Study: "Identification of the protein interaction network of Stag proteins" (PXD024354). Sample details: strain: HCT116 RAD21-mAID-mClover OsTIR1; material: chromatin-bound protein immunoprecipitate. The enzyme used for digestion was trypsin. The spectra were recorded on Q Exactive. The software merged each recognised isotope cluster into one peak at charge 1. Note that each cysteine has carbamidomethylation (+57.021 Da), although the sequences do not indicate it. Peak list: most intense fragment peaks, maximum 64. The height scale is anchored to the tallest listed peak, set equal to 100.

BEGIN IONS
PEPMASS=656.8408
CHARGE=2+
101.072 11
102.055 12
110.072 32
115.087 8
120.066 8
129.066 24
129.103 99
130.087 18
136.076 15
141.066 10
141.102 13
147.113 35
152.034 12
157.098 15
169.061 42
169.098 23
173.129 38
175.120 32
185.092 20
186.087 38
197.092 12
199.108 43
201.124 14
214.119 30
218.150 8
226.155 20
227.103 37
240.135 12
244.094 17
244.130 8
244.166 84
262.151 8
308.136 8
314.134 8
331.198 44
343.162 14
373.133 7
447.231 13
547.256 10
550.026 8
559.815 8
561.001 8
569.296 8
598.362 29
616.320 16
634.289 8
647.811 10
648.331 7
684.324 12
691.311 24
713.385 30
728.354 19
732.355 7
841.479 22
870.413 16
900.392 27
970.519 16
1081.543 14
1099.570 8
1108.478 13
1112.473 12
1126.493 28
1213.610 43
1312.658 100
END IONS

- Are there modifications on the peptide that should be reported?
  No modification to report.

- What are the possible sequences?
  VNEEKDGPISPK
Probability correct: 99%
Runners-up: none found

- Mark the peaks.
  immonium E	102.055
y1-H2O+	129.103
y1-NH3+	130.087
y1+	147.113
b2-NH3+	197.092
b2+	214.119
y2-H2O+	226.155
y2+	244.166
y3+	331.198
b3+	343.162
NEE internal	373.133
y6+	598.362
p-NH3++	648.331
y7+	713.385
y8+	841.479
y9+	970.519
y10+	1099.570
y11+	1213.610

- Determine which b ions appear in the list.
  b2 and b3.